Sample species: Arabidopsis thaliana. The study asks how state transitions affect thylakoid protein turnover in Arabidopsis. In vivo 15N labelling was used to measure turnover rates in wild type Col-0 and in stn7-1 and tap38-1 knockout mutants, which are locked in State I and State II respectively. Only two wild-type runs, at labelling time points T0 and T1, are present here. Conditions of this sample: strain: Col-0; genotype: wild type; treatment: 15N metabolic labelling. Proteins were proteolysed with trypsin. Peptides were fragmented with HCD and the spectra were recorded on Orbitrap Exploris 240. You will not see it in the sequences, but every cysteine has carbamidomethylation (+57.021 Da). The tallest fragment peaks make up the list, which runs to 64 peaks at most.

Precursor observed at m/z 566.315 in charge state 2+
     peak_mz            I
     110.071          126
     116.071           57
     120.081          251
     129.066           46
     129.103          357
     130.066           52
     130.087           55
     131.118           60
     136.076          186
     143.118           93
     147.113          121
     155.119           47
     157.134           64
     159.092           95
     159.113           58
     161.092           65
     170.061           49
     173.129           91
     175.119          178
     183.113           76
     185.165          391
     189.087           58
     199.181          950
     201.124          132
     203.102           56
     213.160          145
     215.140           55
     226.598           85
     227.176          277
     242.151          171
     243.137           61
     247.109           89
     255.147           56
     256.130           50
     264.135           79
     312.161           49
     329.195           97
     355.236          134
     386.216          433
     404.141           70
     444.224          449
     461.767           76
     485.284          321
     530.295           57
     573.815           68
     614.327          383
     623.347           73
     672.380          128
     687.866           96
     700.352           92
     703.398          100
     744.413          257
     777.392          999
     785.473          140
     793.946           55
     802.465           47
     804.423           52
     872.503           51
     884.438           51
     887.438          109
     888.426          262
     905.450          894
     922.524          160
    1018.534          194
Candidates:
1. LLQYEVGGPR | 99%
Monoisotopic mass: 1130.6084 Da
Backbone bonds with an ion: 8 of 9
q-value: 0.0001
Neutral mass: 1130.615 Da
Stretches of unproven order: G8-P9
Peak annotations: 136.076 Y immonium; 175.119 y1+; 199.181 a2+; 227.176 b2+; 242.151 int. LQ; 255.147 y2-NH3+; 329.195 y3+; 355.236 b3+; 386.216 y4+; 444.224 y8-H2O++; 485.284 y5+; 614.327 y6+; 777.392 y7+; 887.438 y8-H2O+; 888.426 y8-NH3+; 905.450 y8+; 1018.534 y9+